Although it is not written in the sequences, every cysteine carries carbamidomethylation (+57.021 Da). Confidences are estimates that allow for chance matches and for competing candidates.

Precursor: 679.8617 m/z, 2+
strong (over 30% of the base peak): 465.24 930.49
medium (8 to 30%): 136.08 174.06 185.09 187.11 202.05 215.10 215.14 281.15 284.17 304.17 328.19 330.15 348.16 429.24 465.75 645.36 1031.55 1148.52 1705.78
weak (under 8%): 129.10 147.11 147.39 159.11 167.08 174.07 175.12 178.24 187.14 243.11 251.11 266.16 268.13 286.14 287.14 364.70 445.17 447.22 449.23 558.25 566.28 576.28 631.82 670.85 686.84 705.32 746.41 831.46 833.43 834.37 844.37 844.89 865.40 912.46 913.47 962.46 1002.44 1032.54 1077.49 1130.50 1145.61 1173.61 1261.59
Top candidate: DVLTPSTPVSNTK
Confidence: 99%
Alternative assignments: none
Chemical formula: C58H99N15O22; Calculated monoisotopic mass: 1357.7089 Da; Error: -0.0 ppm; Backbone bonds with an ion: 8 of 12; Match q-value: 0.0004; From protein: Serine/arginine repetitive matrix protein 2-like (LOC113508830, A0A7E5X5N9); Protein positions: 1306-1318; Order taken from the database: D1-V2, P8-V9, S10-T12
Ions assigned: 147.11 y1; 449.23 y4; 645.36 y6; 746.41 y7; 833.43 y8; 930.49 y9; 465.75 y9(2+); 1031.55 y10; 215.10 b2; 328.19 b3; 429.24 b4; 129.10 y1-H2O; 364.70 y7-H2O(2+); 913.47 y9-NH3; 187.11 a2; 268.13 TPS-H2O internal; 286.14 TPS internal

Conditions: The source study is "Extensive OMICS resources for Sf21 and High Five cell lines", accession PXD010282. The study's record names Spodoptera frugiperda and Trichoplusia ni. Experimental condition: strain: High Five; material: cells; extract: tryptic peptides, high pH reversed-phase prefractionated; method: MaxQuant Andromeda peak list, HCD FTMS. Cleaved with trypsin. Multiply charged fragments may be listed at their singly charged m/z, since the data were charge-deconvoluted.